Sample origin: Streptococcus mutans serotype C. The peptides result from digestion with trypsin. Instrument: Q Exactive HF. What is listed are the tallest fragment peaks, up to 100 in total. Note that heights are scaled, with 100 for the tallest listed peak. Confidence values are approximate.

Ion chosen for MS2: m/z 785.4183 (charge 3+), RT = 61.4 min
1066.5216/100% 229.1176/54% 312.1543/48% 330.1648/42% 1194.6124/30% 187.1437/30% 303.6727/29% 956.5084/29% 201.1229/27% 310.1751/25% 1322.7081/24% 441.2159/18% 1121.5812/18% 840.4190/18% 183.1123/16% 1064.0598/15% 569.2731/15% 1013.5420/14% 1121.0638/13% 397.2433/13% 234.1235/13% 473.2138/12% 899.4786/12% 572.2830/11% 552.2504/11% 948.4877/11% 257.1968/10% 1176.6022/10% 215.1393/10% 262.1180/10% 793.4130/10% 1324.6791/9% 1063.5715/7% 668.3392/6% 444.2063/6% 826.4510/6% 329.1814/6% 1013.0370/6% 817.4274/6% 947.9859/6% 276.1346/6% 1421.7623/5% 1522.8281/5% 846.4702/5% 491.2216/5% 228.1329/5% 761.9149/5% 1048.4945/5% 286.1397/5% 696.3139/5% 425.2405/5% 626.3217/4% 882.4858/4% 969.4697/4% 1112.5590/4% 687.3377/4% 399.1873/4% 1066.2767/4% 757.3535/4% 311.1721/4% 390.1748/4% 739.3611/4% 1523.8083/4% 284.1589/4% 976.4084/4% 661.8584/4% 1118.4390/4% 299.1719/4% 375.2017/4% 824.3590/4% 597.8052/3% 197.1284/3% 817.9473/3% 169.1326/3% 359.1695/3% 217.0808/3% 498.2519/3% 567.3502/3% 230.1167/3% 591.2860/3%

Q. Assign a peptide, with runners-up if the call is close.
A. IDTINFQTVKKPETAVQMYK
P(correct): 99%

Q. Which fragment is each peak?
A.
1066.5216 → y9
229.1176 → b2
312.1543 → b3-18
330.1648 → b3
1194.6124 → y10
187.1437 → internal-TI-28
956.5084 → y16^2
201.1229 → a2
310.1751 → y2
1322.7081 → y11
441.2159 → y3
840.4190 → y7
569.2731 → y4
1013.5420 → y17^2 M+1
234.1235 → internal-NF-28
899.4786 → y15^2
552.2504 → y4-17
948.4877 → y16-17^2 M+1
257.1968 → internal-KK
1176.6022 → y10-18
215.1393 → internal-TI
262.1180 → internal-NF
1063.5715 → y18^2
668.3392 → y5
444.2063 → internal-DTIN
329.1814 → internal-TIN
1013.0370 → y17^2
817.4274 → y14-17^2
947.9859 → y16-17^2
276.1346 → internal-FQ
1421.7623 → y12
1522.8281 → y13
491.2216 → internal-NFQT
228.1329 → internal-IN
761.9149 → y13^2
425.2405 → b4-18
969.4697 → y8
1112.5590 → y19-17^2
687.3377 → b6-17
399.1873 → internal-PETA
311.1721 → internal-TIN-18
390.1748 → internal-NFQ
661.8584 → y11^2
299.1719 → internal-AVQ
375.2017 → internal-INF
597.8052 → y10^2
197.1284 → internal-TI-18
217.0808 → internal-DT
498.2519 → internal-PETAV

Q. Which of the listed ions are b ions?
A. b2 and b3.

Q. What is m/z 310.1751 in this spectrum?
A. The m/z 310.1751 peak is y2, meaning the last 2 residues (YK), charge 1+.

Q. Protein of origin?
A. Oligopeptide ABC transporter, substrate-binding protein OppA (oppA, Q8DW25), residues 246 to 265.

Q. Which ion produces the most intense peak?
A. The peak at m/z 1066.5216 is assigned to y9, which represents the last 9 residues (PETAVQMYK), charge 1+.